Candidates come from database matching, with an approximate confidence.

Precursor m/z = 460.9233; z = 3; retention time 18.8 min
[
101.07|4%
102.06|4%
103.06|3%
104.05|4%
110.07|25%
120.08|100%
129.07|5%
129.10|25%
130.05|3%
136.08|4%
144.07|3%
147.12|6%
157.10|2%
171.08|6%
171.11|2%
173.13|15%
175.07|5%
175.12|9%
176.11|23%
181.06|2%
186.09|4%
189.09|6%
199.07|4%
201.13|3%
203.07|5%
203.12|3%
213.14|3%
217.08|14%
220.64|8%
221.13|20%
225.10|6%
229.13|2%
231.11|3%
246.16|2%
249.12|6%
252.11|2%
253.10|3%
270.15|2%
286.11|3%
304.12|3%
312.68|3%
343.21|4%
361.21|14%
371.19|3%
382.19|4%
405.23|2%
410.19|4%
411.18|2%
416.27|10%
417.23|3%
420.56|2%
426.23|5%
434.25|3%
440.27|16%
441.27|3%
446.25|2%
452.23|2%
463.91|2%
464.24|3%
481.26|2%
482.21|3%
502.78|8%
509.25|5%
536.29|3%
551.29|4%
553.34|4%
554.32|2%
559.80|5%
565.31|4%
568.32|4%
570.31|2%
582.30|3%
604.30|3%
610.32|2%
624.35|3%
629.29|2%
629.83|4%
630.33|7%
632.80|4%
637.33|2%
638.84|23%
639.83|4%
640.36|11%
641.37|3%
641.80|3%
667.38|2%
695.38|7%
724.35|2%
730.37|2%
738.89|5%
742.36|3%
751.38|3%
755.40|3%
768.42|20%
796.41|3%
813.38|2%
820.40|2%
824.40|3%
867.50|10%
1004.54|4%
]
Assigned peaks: y1 (175.12); y2 (246.16); y3 (343.21); y4 (440.27); y4^2+ (220.64); y10^2+ (554.32); b2 (217.08); b5 (482.21); b6 (629.29); b7 (742.36); b8 (813.38); y2-NH3 (229.13); y12-H2O^2+ (624.35); b2-H2O (199.07); b7-H2O (724.35); b11-NH3^2+ (559.80); a2 (189.09); H immonium (110.07); F immonium (120.08)
Sequence: DTGHAFLAKPPAR [0.75]
Neutral mass: 1379.748 Da

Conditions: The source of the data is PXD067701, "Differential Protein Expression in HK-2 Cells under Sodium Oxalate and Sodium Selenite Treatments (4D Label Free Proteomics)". Sample organism: Homo sapiens. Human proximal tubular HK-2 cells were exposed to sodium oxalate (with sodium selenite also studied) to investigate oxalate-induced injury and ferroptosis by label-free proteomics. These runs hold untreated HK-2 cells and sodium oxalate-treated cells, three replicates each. Conditions of this sample: strain: HK-2; material: cells. The digestion used trypsin. Fragmentation by HCD; spectra measured on Q Exactive.